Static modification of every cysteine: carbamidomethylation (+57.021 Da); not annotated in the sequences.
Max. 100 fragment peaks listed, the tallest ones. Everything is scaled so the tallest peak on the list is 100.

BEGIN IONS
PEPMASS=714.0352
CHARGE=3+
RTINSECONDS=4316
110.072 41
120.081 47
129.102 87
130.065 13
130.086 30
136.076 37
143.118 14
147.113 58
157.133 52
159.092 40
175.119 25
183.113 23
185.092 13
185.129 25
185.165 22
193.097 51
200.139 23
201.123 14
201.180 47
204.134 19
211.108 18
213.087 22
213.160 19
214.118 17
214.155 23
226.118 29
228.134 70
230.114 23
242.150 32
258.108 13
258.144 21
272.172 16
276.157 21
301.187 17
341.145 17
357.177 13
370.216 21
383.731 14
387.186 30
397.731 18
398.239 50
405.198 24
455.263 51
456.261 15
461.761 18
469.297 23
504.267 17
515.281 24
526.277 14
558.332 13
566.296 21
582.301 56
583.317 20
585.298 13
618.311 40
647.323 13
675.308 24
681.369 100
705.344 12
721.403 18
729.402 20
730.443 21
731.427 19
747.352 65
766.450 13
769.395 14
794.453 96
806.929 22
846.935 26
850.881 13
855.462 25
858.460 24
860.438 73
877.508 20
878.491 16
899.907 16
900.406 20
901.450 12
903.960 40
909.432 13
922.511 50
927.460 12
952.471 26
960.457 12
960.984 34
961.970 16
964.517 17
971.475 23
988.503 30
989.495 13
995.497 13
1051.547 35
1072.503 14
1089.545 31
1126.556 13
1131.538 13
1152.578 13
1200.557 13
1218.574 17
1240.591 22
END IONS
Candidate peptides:
* VNRPDVLQETQLENVEEK [secure]
Modified residues: none | Chemical formula: C90H150N26O34 | Monoisotopic mass: 2139.0808 Da | Error: +1.4 ppm | Backbone bonds with an ion: 15 of 17 | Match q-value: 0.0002 | Neutral mass: 2139.084 Da
Annotation:
147.113 y1
276.157 y2
405.198 y3
504.267 y4
618.311 y5
747.352 y6
860.438 y7
988.503 y8
1089.545 y9
1218.574 y10
214.118 b2
370.216 b3
582.301 b5
681.369 b6
794.453 b7
397.731 b7++
922.511 b8
461.761 b8++
1051.547 b9
526.277 b9++
129.102 y1-H2O
130.086 y1-NH3
258.144 y2-H2O
387.186 y3-H2O
971.475 y8-NH3
1072.503 y9-NH3
357.177 internal LEN

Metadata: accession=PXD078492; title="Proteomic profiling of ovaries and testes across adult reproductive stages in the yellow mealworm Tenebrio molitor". The sample derives from Tenebrio molitor. Digestion: trypsin. Instrument: Q Exactive HF; fragmentation: HCD.